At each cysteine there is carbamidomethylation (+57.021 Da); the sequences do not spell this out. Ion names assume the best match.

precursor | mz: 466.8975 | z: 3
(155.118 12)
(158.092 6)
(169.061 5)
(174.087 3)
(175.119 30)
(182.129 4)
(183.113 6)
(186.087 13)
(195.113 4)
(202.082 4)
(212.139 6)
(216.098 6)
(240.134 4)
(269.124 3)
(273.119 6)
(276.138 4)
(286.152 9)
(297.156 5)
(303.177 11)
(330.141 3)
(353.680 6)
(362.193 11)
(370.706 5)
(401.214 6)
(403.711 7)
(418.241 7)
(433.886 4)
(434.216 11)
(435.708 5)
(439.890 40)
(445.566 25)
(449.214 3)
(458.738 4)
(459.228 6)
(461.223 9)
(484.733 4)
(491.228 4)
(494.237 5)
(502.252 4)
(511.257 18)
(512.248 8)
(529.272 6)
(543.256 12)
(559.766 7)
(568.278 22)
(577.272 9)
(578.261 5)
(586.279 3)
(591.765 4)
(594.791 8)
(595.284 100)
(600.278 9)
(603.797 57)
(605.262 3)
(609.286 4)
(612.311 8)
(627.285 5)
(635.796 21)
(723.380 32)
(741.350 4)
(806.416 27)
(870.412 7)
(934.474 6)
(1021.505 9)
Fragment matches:
y1: 175.12
y2: 303.18
y4: 595.28
y5: 723.38
y5(2+): 362.19
y6: 870.41
y6(2+): 435.71
y8(2+): 543.26
y9(2+): 600.28
y10(2+): 635.80
b4: 401.21
b5: 529.27
y1-17: 158.09
y2-17: 286.15
y3-17: 449.21
y4-18: 577.27
y4-17: 578.26
y5-17(2+): 353.68
y6-64: 806.42
y6-64(2+): 403.71
y7-64: 934.47
y7-17(2+): 491.23
y8-64: 1021.51
y9-64(2+): 568.28
y9-17(2+): 591.77
y10-64(2+): 603.80
y10-17(2+): 627.29
b2-18: 182.13
b2-17: 183.11
b3-17: 297.16
b5-18: 511.26
b5-17: 512.25
b6-64: 612.31
b6-17(2+): 330.14
precursor-64(3+): 445.57
precursor-17(3+): 461.22
int(NS-28): 174.09
int(AN): 186.09
int(NS): 202.08
int(SQ): 216.10
int(ANS): 273.12
int(M[Oxidation]K): 276.14
Likeliest peptide: KANSQM[Oxidation]KEYQR
ID confidence: 99%
Modifications: oxidation on M6
Elemental formula: C57H95N19O20S
Matched intensity: 78%
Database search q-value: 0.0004
Protein match: Non-muscle myosin II heavy chain (Q8SWQ7)

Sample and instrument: Species listed for the study: Homo sapiens and Doryteuthis pealeii. Protease for the digest: trypsin. Measured on Orbitrap Exploris 480 (HCD).